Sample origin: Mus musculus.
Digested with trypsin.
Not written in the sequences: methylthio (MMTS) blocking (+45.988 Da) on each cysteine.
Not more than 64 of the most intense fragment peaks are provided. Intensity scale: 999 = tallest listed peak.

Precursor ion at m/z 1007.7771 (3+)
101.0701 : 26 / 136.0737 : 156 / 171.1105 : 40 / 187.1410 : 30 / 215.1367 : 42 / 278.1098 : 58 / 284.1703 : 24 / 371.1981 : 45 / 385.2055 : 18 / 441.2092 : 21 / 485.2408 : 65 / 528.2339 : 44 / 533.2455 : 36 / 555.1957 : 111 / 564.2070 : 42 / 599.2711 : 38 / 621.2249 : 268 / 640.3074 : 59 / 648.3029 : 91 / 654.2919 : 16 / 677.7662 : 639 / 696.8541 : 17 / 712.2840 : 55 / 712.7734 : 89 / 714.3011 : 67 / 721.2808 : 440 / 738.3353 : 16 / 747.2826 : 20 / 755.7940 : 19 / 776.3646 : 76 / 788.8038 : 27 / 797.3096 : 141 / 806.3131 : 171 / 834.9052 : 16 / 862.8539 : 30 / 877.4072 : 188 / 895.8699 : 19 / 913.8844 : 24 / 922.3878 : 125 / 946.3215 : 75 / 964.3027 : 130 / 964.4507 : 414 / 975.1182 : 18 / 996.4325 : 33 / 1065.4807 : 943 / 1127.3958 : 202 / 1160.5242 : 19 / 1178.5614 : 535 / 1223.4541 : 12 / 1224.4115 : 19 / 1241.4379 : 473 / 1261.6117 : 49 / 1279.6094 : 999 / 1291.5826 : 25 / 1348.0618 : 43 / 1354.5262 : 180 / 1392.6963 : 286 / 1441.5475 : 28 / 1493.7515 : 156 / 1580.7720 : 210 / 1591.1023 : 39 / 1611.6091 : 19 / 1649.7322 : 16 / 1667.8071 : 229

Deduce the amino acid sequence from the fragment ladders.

From precursor m/z 1007.7771 and charge 3+, the neutral mass comes to 3020.309 Da.

y fragments, read from the C-terminus, starting with one water and one proton (19.018):
y2 284.1703: +265.1525 = a gap consistent with H + K
y3 371.1981: +87.0278 = S
y4 485.2408: +114.0427 = N
y5 648.3029: +163.0621 = Y
y6 776.3646: +128.0617 = Q
y7 877.4072: +101.0426 = T
y8 964.4507: +87.0435 = S
y9 1065.4807: +101.0300 = T
y10 1178.5614: +113.0807 = L/I
y11 1279.6094: +101.0480 = T
y12 1392.6963: +113.0869 = L/I
y13 1493.7515: +101.0552 = T
y14 1580.7720: +87.0205 = S
y15 1667.8071: +87.0351 = S
Interval from the last y ion to the full peptide (MH+): 1353.51 = unidentified residues

Series: b; read from: N-terminus; start: a proton (1.007):
b ion 441.2092: +440.2019 = unidentified residues
b ion 528.2339: +87.0247 = S
b ion 599.2711: +71.0372 = A
b ion 714.3011: +115.0300 = D
b ion 1127.3958: +413.0947 = unidentified residues
b ion 1241.4379: +114.0421 = N
b ion 1354.5262: +113.0883 = L/I
b ion 1441.5475: +87.0213 = S

Result: <gap 440.2019>SAD<gap 413.0947>NLSSTLTLTSTQYNS<gap 265.1525>, incomplete where a mass is shown. Read L as L or I.

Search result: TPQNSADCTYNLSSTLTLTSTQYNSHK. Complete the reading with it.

440.2019 Da is TPQN, whose residues add up to 440.202.
413.0947 Da is C[Methylthio]TY, whose residues add up to 413.108.
265.1525 Da is HK, whose residues add up to 265.154.
Calculated mass 3020.349 Da; observed 3020.309 Da.

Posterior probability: 0.90
Other candidates: PTQNSADCTYNLSSTLTLTSTQYNSHK (0.10)
Peaks accounted for, assuming the first: 1279.6094 = y11 | 1065.4807 = y9 | 1178.5614 = y10 | 1241.4379 = b11 | 964.4507 = y8 | 1392.6963 = y12 | 1667.8071 = y15 | 1580.7720 = y14 | 1127.3958 = b10 | 877.4072 = y7 | 1354.5262 = b12 | 136.0737 = immonium Y | 1493.7515 = y13 | 648.3029 = y5 | 776.3646 = y6 | 946.3215 = b9-H2O | 714.3011 = b7 | 485.2408 = y4 | 640.3074 = y11++ | 278.1098 = int YN | 1261.6117 = y11-H2O | 371.1981 = y3 | 528.2339 = b5 | 1348.0618 = y24++ | 215.1367 = int TL | 171.1105 = a2 | 599.2711 = b6 | 533.2455 = y9++ | 187.1410 = int TL-CO | 1441.5475 = b13 | 101.0701 = immonium Q | 284.1703 = y2 | 441.2092 = b4 | 1611.6091 = b15-H2O | 1224.4115 = b11-NH3 | 696.8541 = y12++ | 1223.4541 = b11-H2O